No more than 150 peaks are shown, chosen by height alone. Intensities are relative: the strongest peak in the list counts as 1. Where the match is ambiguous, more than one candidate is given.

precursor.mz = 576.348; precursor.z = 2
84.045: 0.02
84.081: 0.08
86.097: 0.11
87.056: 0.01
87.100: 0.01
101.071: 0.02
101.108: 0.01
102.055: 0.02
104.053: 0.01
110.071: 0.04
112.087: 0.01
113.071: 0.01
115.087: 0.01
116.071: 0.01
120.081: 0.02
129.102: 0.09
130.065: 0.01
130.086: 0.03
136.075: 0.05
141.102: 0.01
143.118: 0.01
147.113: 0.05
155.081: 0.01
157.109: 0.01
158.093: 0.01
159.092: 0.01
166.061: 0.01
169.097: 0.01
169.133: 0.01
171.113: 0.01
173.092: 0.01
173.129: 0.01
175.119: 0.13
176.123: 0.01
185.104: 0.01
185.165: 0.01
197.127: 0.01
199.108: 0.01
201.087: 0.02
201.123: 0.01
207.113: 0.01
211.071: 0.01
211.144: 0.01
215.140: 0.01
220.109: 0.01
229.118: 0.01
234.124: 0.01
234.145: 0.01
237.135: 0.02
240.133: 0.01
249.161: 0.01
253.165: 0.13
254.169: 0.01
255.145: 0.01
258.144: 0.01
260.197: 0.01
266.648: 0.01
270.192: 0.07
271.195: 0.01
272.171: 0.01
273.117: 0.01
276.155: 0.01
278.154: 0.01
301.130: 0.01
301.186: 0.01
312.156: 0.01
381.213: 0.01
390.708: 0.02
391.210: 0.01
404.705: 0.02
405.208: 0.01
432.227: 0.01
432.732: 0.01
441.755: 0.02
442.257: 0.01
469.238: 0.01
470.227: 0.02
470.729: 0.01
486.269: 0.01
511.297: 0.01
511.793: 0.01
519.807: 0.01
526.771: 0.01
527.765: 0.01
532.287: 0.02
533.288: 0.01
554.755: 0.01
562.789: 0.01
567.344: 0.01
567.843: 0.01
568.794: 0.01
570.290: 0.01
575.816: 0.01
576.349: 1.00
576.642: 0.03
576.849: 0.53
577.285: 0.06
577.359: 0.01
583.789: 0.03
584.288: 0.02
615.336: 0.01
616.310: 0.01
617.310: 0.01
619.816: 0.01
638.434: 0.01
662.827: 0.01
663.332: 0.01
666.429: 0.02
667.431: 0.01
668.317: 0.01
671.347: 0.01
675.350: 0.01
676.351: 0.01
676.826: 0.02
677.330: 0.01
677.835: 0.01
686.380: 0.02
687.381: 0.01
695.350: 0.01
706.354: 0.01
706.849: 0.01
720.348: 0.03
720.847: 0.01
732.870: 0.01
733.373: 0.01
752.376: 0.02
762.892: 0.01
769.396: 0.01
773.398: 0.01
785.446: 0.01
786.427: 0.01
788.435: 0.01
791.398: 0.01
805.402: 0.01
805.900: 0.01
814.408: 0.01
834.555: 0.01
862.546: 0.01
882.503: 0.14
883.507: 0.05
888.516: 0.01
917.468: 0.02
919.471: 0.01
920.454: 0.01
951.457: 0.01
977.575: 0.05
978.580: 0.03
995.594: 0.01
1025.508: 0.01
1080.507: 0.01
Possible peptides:
1. IRPVSLPVDR	99%
Cleavages seen: 7 of 9; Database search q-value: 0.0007; Order not fixed by the main ion series: S5-L6, P7-V8
Fragment ions:
y1	175.12
y4	486.27
y6	686.38
y7	785.45
y8	882.50
y8++	441.76
y9++	519.81
b2	270.19
b6	666.43
b8	862.55
b9	977.58
y1-H2O	157.11
y1-NH3	158.09
y2-NH3	273.12
y4-NH3	469.24
y9-NH3++	511.30
b2-NH3	253.17
a6	638.43
a8	834.56
precursor-H2O++	567.34
precursor++	576.35
int(PV-CO)	169.13
int(SL-CO)	173.13
int(PV)	197.13
int(SL)	201.12
int(LP)	211.14
int(PVD)	312.16
imm. L/I	86.10
imm. R-NH3	112.09
imm. L/I 13C	87.10
y1 13C	176.12
b2-NH3 13C	254.17
b2 13C	271.20
y8++ 13C	442.26
y9-NH3++ 13C	511.79
precursor-H2O++ 13C	567.84
precursor++ 13C	576.85
b6 13C	667.43
y6 13C	687.38
y8 13C	883.51
b9 13C	978.58

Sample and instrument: The study covers Homo sapiens and Mus musculus. The proteins were cleaved with trypsin. Acquired on Q Exactive.